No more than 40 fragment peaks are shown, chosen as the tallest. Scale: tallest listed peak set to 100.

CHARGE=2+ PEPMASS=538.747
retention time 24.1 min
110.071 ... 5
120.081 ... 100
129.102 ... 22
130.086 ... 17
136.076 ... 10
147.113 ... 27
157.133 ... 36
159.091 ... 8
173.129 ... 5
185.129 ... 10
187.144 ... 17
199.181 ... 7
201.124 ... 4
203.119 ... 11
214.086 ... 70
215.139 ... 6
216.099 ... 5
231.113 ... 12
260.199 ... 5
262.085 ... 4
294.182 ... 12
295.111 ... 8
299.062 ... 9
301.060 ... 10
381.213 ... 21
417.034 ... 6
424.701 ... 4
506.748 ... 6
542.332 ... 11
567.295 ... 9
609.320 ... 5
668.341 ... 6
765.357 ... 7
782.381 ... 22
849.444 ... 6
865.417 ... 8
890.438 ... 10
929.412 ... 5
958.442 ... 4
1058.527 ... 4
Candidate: FM(+15.99)NTWSFK 0.99
PTMs: oxidation on M2
Molecular formula: C51H69N11O13S
Intensity explained: 54%
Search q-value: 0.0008
Neutral mass: 1075.479 Da
Peak identities: 120.08: imm F; 147.11: y1; 129.10: y1-18; 782.38: y6; 381.21: y3; 130.09: y1-17; 294.18: y2; 231.11: b2-64; 567.30: y4; 295.11: b2; 865.42: y7-64; 159.09: imm W; 765.36: y6-17; 506.75: precursor-64(2+); 668.34: y5; 929.41: y7; 216.10: int(NT); 262.09: int(M(+15.99)N)

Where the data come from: Sample origin: Anncaliia algerae. Experimental condition: material: purified polar tubes from germinated spores; extract: total extract: 2.5% SDS with 100 mM DTT. Proteolysis was carried out with trypsin. Measured on Q Exactive HF (HCD).